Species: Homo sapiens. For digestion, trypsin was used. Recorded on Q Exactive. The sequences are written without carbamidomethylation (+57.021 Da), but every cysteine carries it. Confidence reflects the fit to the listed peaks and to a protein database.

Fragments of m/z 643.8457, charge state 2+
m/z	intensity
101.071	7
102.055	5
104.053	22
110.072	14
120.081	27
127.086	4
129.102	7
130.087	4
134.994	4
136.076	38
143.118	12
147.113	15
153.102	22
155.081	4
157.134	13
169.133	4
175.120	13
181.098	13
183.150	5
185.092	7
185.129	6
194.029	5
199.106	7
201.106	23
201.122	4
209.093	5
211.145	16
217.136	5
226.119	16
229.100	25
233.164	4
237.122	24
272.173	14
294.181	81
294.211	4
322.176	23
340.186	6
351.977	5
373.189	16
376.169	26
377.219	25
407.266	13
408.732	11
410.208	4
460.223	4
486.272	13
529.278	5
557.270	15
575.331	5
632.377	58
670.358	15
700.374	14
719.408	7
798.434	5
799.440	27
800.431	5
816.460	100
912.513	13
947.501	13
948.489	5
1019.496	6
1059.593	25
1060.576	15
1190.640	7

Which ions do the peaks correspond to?
- 147.113: y1 +K
- 407.266: y3 +FI
- 632.377: y5 +PQ
- 719.408: y6 +S
- 816.460: y7 +P
- 408.732: y7^2+
- 947.501: y8 +M
- 1060.576: y9 +L
- 340.186: b3 +EPL
- 129.102: y1-H2O
- 130.087: y1-NH3
- 799.440: y7-NH3
- 209.093: b2-H2O
- 322.176: b3-H2O
- 102.055: a1
- 199.106: a2
- 373.189: internal PQF
- 486.272: internal PQFI
- 557.270: internal PSPQF
- 670.358: internal PSPQFI
- 101.071: imm Q
- 104.053: imm M
- 120.081: imm F

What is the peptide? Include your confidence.
- EPLMPSPQFIK [98%]

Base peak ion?
It is y7 at m/z 816.460: the last 7 residues (PSPQFIK), charge 1+.

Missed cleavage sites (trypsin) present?
Missed sites: 0.

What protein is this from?
Mitochondrial import receptor subunit TOM70 (TOMM70, O94826), residues 248 to 258.